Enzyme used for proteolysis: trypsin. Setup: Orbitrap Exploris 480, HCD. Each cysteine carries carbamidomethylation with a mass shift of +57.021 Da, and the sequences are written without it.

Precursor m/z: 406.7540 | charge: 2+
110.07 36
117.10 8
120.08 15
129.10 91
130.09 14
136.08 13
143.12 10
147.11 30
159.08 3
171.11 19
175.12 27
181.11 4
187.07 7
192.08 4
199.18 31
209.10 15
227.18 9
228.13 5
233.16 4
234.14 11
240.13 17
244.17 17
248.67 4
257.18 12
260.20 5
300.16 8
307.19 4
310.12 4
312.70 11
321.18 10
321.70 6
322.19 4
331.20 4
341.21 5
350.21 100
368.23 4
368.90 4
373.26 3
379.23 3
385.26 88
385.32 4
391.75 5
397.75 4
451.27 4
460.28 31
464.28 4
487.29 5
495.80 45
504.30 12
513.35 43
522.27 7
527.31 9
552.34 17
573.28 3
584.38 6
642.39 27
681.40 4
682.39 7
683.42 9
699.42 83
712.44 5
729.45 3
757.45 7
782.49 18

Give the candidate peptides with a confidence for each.
LGEKPLR (98%)

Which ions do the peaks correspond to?
175.12 = y1, 385.26 = y3, 513.35 = y4, 257.18 = y4²⁺, 642.39 = y5, 321.70 = y5²⁺, 699.42 = y6, 350.21 = y6²⁺, 171.11 = b2, 300.16 = b3, 368.23 = y3-NH3, 248.67 = y4-NH3²⁺, 312.70 = y5-H2O²⁺, 681.40 = y6-H2O, 682.39 = y6-NH3, 341.21 = y6-H2O²⁺, 143.12 = a2, 397.75 = p-H2O²⁺, 159.08 = int GE-CO, 187.07 = int GE

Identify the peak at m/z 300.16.
Identity of m/z 300.16: b3 - the first 3 residues (LGE), charge 1+.